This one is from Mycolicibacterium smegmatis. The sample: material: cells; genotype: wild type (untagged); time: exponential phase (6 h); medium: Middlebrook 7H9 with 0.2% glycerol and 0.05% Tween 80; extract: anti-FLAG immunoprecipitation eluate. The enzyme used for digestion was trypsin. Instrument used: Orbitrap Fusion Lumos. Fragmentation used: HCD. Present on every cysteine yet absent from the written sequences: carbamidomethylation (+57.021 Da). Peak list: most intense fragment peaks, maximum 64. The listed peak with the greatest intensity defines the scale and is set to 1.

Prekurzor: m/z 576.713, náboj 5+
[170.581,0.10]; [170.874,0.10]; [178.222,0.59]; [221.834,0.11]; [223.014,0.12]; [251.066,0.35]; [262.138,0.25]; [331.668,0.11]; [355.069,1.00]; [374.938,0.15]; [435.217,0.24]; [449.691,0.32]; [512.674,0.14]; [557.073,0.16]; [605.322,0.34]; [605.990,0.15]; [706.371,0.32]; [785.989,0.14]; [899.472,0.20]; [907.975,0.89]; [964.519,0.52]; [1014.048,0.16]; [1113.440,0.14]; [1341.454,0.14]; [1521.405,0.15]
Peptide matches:
  EHNLRGVDLDLPRDALIVFTGLSGSGK (confidence 60%)
Peak labels:
y5	435.217
y7	605.322
y8	706.371
b16²⁺	907.975
b17²⁺	964.519
b18²⁺	1014.048